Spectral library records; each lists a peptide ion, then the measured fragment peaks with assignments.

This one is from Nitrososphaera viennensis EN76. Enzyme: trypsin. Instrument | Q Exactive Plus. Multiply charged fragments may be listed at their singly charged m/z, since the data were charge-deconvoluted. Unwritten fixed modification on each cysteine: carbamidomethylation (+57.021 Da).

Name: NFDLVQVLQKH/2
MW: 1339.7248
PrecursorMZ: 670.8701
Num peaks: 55
95.796 14
97.416 42
101.072 15 imm Q
104.054 13
110.071 89 imm H
120.081 122 imm F
127.087 60
129.102 153
136.075 15
149.364 13
149.381 14
152.015 12
156.077 227 y1+
157.135 23
175.090 134
199.107 20
200.139 122
203.085 181
205.586 13
217.098 24
223.354 36
228.134 33
234.124 318 a2+
242.150 20
246.090 15
254.149 19
257.160 30
262.118 287 b2+
284.172 76 y2+
317.128 551
343.162 14
359.136 18 b3-H2O+
361.026 17
376.188 15 internal FDL
377.145 216 b3+
402.218 25
426.256 19 y7++
430.212 28
440.284 15 internal LVQV
490.229 76 b4+
498.605 15
525.315 88 y4+
555.319 18
589.291 15 b5+
600.347 159
713.428 19
735.418 93 y6-NH3+
752.438 27 y6+
753.454 20
851.510 79 y7+
893.544 17
893.750 16
911.530 999
964.588 18 y8+
1079.609 39 y9+
ID confidence: secure, 99%

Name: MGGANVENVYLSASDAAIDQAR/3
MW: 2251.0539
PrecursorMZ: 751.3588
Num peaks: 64
158.093 25 y1-NH3+
159.077 172 internal SA
175.119 232 y1+
183.113 44 internal LS-H2O
183.150 25
187.073 26 internal DA
201.124 49 internal LS
203.068 45 internal SD
211.146 22
214.119 39 internal NV
226.083 22 internal EN-H2O
244.094 50 internal EN
246.090 57 b3+
246.158 44 y2+
249.160 58 internal YL-CO
254.150 38
274.105 142 internal ASD
277.154 22 internal YL
289.132 36
322.189 32
343.126 72
343.163 43 internal NVE
346.178 194
357.186 25 y3-NH3+
361.136 41 internal SASD
364.186 21 y7-NH3++
374.214 490 y3+
387.164 32
399.202 44
414.146 74 b5-NH3+
431.172 27 b5+
432.262 68
436.703 21
437.211 70
489.242 530 y4+
513.210 36 b6-NH3+
518.235 45
530.242 98 b6+
556.272 48
574.772 22
575.325 23
602.328 726 y5+
609.291 27
618.286 23
644.807 22
659.282 52 b7+
673.363 878 y6+
741.352 22
744.401 603 y7+
773.326 203 b8+
844.396 25 a9+
855.364 260 b9-NH3+
859.426 584 y8+
872.393 810 b9+
946.463 999 y9+
1001.414 37
1017.495 283 y10+
1018.472 153
1035.450 251 b10+
1086.522 35 y11-H2O+
1104.529 821 y11+
1148.547 92 b11+
1217.599 270 y12+
1899.024 29
ID confidence: secure, 99%

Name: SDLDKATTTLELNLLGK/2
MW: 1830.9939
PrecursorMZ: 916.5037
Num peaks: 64
129.102 854 y1-H2O+
130.087 41 y1-NH3+
147.113 176 y1+
175.072 28 a2+
183.149 32
186.124 144 y2-H2O+
201.124 35 internal DL-CO
203.066 194 b2+
204.134 590 y2+
226.118 166
228.135 90 internal LN
229.118 115 internal DL
244.129 297 internal DK
297.155 35
315.130 80
315.165 28 internal DKA
316.150 135 b3+
317.218 433 y3+
341.220 40 internal LNL
357.176 34 internal ELN
357.215 27 internal LDK
400.218 73
430.303 117 y4+
431.178 206 b4+
457.284 64
541.264 62 b5-H2O+
544.347 121 y5+
559.271 80 b5+
585.335 117
588.294 28 b11++
602.319 32 a6+
612.301 153 b6-H2O+
630.309 431 b6+
657.430 157 y6+
701.424 128 y13++
731.360 115 b7+
758.919 29
786.469 150 y7+
815.480 45 y15++
832.401 28 b8+
899.557 115 y8+
901.454 32
957.518 31
1000.607 197 y9+
1046.548 38 b10+
1062.522 77
1099.556 43
1101.655 290 y10+
1175.586 225 b11+
1202.701 669 y11+
1213.641 28
1241.632 34
1273.738 598 y12+
1288.666 31 b12+
1306.658 41
1373.753 35
1374.781 107
1384.710 34 b13-H2O+
1401.836 36 y13+
1402.736 97
1405.725 88
1515.804 83 b14+
1813.996 103
1832.007 999 precursor+
ID confidence: secure, 99%

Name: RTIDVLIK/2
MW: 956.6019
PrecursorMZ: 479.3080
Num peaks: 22
67.554 31
70.066 53
72.081 79 imm V
84.081 518 imm K-NH3
86.097 999 imm L/I
97.681 36
129.102 640 y1-H2O+
130.086 180 y1-NH3+
147.113 394 y1+
175.119 75
260.196 52 y2+
260.502 38
398.768 34
472.347 36 y4+
486.264 161 b4+
502.293 51
585.334 288 b5+
698.418 310 b6+
730.411 189
783.501 62 y7-H2O+
814.421 39
855.517 39
ID confidence: secure, 99%